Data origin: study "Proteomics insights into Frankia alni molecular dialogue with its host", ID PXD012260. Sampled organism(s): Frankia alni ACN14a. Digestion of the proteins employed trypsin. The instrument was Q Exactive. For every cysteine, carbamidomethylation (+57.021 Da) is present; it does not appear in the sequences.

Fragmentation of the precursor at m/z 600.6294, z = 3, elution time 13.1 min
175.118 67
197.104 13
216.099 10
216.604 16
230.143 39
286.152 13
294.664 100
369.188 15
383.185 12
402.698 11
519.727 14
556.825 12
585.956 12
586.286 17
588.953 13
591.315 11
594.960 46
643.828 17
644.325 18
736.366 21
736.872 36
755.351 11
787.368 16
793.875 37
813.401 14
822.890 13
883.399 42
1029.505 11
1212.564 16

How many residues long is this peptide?
Its length is 17 residues.

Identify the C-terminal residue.
Arginine, written R.

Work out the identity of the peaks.
y1 (175.118), y3++ (230.143), y4++ (294.664), y6++ (402.698), y12++ (643.828), y14++ (736.366), y15++ (793.875), b8 (755.351), b10 (883.399), b13 (1212.564), b16++ (813.401), y4-NH3++ (286.152), y6-NH3 (787.368), y11-H2O++ (591.315), b2-NH3 (197.104), p-NH3+++ (594.960), int QS (216.099), y12++ iso1 (644.325), y14++ iso1 (736.872)

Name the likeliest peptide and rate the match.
{"GRDGQSPGAGLTDEQRR": "99%"}

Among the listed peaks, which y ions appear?
y1, y3, y4, y6, y12, y14 and y15.

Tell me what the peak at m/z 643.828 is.
The peak at m/z 643.828 comes from y12++, that is, the last 12 residues (SPGAGLTDEQRR), charge 2+.

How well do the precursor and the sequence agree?
The computed m/z is 600.6296; the error is therefore -0.4 ppm.